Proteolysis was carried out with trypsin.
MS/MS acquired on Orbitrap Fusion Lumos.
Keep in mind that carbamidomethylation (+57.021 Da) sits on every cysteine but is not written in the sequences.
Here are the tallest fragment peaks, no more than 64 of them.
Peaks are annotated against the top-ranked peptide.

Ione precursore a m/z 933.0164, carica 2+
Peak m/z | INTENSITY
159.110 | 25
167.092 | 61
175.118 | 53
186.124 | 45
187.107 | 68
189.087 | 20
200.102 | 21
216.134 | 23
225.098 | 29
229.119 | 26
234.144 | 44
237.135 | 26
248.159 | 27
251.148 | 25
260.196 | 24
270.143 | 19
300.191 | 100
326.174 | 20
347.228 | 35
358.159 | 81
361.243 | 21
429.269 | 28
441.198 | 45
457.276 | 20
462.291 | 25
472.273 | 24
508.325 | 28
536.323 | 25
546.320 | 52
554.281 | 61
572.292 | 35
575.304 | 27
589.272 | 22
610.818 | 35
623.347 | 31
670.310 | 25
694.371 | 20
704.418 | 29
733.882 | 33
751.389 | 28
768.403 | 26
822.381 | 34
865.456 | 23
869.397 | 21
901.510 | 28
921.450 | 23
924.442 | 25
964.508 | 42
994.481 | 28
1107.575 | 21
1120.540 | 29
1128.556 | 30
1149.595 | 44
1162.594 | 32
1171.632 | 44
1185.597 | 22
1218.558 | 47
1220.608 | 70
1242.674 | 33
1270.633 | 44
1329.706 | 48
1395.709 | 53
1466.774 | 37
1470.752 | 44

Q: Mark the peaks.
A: 159.110 -> a2, 187.107 -> b2, 216.134 -> y2-H2O, 234.144 -> y2, 300.191 -> b3, 347.228 -> y3, 457.276 -> y4-H2O, 508.325 -> a5, 536.323 -> b5, 546.320 -> y5, 575.304 -> b13++, 610.818 -> b14++, 623.347 -> b6, 733.882 -> y16++, 751.389 -> b17-NH3++, 865.456 -> b10, 901.510 -> y9, 964.508 -> b11, 1149.595 -> b13, 1171.632 -> y13, 1242.674 -> y14, 1329.706 -> y15, 1466.774 -> y16

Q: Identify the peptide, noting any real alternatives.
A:
* SVLVHSAGGGVGQAVAQLSK, probability 99%

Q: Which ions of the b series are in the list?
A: b2, b3, b5, b6, b10, b11, b13 and b14.

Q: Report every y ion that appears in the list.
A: y2, y3, y5, y9, y13, y14, y15 and y16.

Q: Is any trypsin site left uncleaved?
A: No.